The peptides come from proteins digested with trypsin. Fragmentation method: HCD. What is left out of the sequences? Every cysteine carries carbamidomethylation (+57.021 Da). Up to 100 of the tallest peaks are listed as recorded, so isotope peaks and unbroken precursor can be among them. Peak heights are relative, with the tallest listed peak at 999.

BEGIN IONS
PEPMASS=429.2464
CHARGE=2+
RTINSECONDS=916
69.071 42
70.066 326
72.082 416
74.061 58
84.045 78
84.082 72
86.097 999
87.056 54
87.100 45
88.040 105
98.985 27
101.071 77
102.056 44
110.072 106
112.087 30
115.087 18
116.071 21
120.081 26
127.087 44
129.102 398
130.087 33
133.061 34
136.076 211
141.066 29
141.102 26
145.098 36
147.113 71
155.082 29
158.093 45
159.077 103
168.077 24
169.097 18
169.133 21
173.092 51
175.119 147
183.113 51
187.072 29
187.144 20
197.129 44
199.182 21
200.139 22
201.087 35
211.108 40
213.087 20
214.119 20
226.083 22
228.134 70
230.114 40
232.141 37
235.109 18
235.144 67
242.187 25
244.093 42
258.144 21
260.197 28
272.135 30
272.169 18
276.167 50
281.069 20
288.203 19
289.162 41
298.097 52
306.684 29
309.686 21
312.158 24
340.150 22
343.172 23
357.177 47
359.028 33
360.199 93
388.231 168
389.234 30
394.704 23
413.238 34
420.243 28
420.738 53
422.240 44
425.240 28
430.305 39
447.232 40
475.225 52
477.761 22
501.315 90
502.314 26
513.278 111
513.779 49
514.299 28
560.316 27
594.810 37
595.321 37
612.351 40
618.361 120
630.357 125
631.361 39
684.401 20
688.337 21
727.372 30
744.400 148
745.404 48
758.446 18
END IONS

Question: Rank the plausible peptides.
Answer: INEIVNR
How sure: 0.99

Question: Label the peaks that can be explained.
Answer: 175.119 is y1 +R, 289.162 is y2 +N, 388.231 is y3 +V, 501.315 is y4 +I, 630.357 is y5 +E, 744.400 is y6 +N, 228.134 is b2 +IN, 357.177 is b3 +E, 158.093 is y1-NH3, 272.135 is y2-NH3, 612.351 is y5-H2O, 727.372 is y6-NH3, 211.108 is b2-NH3, 340.150 is b3-NH3, 200.139 is a2, 420.243 is parent-H2O 2+, 72.082 is imm V, 84.045 is imm E-H2O, 86.097 is imm L/I, 87.056 is imm N, 102.056 is imm E, 112.087 is imm R-NH3, 87.100 is imm L/I isotope, 389.234 is y3 isotope, 502.314 is y4 isotope, 631.361 is y5 isotope, 745.404 is y6 isotope

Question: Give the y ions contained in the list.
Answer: y1, y2, y3, y4, y5 and y6.

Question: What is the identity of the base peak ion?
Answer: The peak at m/z 86.097 comes from imm L/I, that is, the immonium ion of leucine or isoleucine.